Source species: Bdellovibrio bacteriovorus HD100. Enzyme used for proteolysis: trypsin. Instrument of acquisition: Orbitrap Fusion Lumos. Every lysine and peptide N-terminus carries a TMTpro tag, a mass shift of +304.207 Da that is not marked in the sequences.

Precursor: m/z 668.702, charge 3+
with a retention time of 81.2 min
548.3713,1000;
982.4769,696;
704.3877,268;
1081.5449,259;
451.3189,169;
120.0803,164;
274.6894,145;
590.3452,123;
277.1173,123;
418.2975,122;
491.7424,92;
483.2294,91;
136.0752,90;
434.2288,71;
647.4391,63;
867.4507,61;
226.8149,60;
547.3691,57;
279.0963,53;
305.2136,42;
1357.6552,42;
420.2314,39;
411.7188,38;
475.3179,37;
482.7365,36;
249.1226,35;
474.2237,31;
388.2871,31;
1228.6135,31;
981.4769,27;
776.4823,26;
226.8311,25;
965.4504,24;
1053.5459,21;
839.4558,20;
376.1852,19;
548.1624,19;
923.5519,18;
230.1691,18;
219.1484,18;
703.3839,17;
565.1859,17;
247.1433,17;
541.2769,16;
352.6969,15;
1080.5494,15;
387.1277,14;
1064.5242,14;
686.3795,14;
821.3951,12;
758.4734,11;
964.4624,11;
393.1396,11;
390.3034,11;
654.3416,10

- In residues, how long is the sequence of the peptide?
  The peptide is 12 residues long.

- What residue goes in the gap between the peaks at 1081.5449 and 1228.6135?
  Here the gap is 147.0686, a match for phenylalanine (F) with its residue mass of 147.0684.

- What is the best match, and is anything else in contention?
  LGDNYDVFEVPK (confident)

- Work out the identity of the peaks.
  y2 (548.3713) | b6 (982.4769) | b4 (704.3877) | b7 (1081.5449) | y1 (451.3189) | F immonium (120.0803) | y2^2+ (274.6894) | b3 (590.3452) | int. FE (277.1173) | b1 (418.2975) | Y immonium (136.0752) | y3 (647.4391) | b5 (867.4507) | int. YD (279.0963) | whole tag (305.2136) | b9 (1357.6552) | b2 (475.3179) | int. FE-CO (249.1226) | b8 (1228.6135) | y4 (776.4823) | b6-NH3 (965.4504) | a7 (1053.5459) | a5 (839.4558) | int. VFE (376.1852) | y5 (923.5519) | int. VF-CO (219.1484) | int. VF (247.1433) | b7-NH3 (1064.5242) | b4-H2O (686.3795) | y4-H2O (758.4734) | b6-H2O (964.4624) | int. DNY (393.1396) | a1 (390.3034)